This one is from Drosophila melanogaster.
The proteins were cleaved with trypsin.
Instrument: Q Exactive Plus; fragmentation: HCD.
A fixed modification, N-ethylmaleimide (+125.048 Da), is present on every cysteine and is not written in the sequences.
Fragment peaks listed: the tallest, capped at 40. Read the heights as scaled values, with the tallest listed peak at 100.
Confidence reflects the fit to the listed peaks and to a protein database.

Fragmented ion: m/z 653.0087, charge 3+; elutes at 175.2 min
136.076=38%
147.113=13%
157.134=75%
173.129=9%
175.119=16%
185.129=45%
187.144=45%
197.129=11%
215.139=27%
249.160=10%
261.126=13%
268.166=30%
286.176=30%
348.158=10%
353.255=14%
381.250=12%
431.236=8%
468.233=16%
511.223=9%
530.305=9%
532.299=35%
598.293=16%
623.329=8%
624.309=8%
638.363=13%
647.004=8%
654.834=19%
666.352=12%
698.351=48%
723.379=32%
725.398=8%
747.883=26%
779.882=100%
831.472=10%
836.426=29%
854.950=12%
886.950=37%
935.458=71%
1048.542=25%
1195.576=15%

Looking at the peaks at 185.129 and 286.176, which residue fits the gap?
The observed gap, 101.047, agrees with the residue mass of threonine (T), 101.048.

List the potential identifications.
1) ALTLYSLM(+15.99)LPDYRQEK 99%

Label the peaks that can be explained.
136.076 = imm(Y) | 147.113 = y1 | 157.134 = a2 | 185.129 = b2 | 187.144 = int. LT-CO | 197.129 = int. LT-H2O | 215.139 = int. LT | 261.126 = int. LM(+15.99) | 268.166 = b3-H2O | 286.176 = b3 | 348.158 = int. SLM(+15.99) | 381.250 = b4-H2O | 468.233 = y7++ | 511.223 = int. YSLM(+15.99) | 598.293 = y9++ | 647.004 = parent-H2O+++ | 654.834 = y10++ | 666.352 = y11-CH4SO++ | 698.351 = y11++ | 723.379 = y5 | 747.883 = y12-CH4SO++ | 779.882 = y12++ | 836.426 = y13++ | 854.950 = y14-CH4SO++ | 886.950 = y14++ | 935.458 = y7 | 1048.542 = y8 | 1195.576 = y9

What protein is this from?
Trafficking protein particle complex subunit 11 (gry, Q8IRE3), residues 468 to 483; number of other genes with the same peptide: 1.

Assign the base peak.
It is y12++ at m/z 779.882: the last 12 residues (YSLMLPDYRQEK), charge 2+.

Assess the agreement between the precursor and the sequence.
Calculated m/z: 653.0082; error: +0.8 ppm.

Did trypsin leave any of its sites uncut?
1 altogether: after R13.